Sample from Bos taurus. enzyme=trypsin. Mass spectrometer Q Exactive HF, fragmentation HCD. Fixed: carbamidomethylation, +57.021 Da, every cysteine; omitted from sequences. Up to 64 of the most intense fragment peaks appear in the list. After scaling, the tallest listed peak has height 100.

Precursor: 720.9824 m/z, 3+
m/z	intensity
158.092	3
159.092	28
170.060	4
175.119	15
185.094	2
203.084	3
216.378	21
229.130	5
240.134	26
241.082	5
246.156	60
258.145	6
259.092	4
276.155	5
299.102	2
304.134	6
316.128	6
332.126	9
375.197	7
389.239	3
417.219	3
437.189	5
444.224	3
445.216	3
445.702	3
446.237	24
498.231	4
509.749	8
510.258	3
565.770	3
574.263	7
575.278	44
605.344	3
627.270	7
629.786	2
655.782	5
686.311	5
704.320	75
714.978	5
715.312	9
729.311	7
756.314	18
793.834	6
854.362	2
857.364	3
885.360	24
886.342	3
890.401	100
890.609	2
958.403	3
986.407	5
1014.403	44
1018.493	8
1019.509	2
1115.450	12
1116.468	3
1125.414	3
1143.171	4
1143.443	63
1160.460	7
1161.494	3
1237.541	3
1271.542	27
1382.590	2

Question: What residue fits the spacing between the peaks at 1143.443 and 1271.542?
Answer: Between the peaks lies a gap of 128.099, matching lysine (K), for which the residue mass is 128.095.

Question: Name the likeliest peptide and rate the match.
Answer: (pyro)-QTEREEEEEKWEEAEAR
Match confidence: 0.99
Not ruled out: none in contention

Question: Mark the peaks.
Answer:
m/z 158.092: y1-NH3
m/z 159.092: W immonium
m/z 175.119: y1
m/z 185.094: a2
m/z 229.130: y2-NH3
m/z 240.134: EK-H2O internal
m/z 241.082: EE-H2O internal
m/z 246.156: y2
m/z 258.145: EK internal
m/z 259.092: EE internal
m/z 316.128: WE internal
m/z 375.197: y3
m/z 437.189: y7-NH3++
m/z 444.224: EKW internal
m/z 445.702: y7++
m/z 446.237: y4
m/z 498.231: b4
m/z 509.749: y8++
m/z 575.278: y5
m/z 627.270: b5
m/z 629.786: y10-H2O++
m/z 686.311: y6-H2O
m/z 704.320: y6
m/z 714.978: precursor-H2O+++
m/z 715.312: precursor-NH3+++
m/z 729.311: b11++
m/z 756.314: b6
m/z 793.834: b12++
m/z 857.364: a7
m/z 885.360: b7
m/z 890.401: y7
m/z 958.403: b15++
m/z 986.407: a8
m/z 1014.403: b8
m/z 1018.493: y8
m/z 1115.450: a9
m/z 1143.443: b9
m/z 1271.542: b10